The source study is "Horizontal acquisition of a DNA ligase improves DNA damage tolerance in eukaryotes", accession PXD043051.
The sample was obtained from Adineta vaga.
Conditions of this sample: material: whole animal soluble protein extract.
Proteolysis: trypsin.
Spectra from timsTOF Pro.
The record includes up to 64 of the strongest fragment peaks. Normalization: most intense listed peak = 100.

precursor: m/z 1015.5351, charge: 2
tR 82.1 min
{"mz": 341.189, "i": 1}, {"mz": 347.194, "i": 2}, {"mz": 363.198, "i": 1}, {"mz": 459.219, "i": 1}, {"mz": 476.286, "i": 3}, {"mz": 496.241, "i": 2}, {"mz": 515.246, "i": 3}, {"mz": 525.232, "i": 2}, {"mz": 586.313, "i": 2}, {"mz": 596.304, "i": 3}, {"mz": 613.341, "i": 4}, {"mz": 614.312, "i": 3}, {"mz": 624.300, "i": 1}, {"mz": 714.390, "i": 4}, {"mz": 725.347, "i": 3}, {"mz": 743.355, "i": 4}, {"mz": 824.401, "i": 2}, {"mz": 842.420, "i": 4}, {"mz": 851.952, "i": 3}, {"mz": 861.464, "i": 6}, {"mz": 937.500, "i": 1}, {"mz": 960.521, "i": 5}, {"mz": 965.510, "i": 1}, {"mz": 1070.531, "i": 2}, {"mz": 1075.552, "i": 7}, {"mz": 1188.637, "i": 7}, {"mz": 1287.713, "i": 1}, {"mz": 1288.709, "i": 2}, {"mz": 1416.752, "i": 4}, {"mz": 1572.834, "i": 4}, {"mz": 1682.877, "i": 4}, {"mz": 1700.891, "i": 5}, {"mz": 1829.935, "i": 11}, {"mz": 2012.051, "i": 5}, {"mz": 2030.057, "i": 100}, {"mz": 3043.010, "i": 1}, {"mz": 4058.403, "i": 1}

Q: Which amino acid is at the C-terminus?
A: R, that is, arginine.

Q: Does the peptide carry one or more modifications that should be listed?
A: No modification to report.

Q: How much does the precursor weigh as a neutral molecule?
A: From (m/z − 1.00728) × 2 we get 2029.056 Da.

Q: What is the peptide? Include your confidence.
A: TVEQGVEVLDVFTHLSTR - 0.99

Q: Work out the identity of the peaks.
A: precursor 2030.057, y16 1829.935, y10 1188.637, y9 1075.552, y7 861.464, y15 1700.891, y8 960.521, y12 1416.752, b7 743.355, b8 842.420, y6 714.390, y15-H2O 1682.877, y14 1572.834, y5 613.341, y4 476.286, b6 614.312, b7-H2O 725.347, b5 515.246, b6-H2O 596.304, y11 13C 1288.709, y10-NH3++ 586.313, b10 1070.531, b8-H2O 824.401, y11 1287.713, y3 363.198, b9-H2O 937.500

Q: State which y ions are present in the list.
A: y3, y4, y5, y6, y7, y8, y9, y10, y11, y12, y14, y15 and y16.

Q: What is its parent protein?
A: AAA+ ATPase domain-containing protein (EDS130_LOCUS30510, A0A815DJQ3, Adineta ricciae), residues 801 to 818 (not unique: other genes encoding it, 3).

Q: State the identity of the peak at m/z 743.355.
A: What appears at m/z 743.355 is b7, namely the first 7 residues (TVEQGVE), charge 1+.

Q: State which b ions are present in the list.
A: b5, b6, b7, b8 and b10.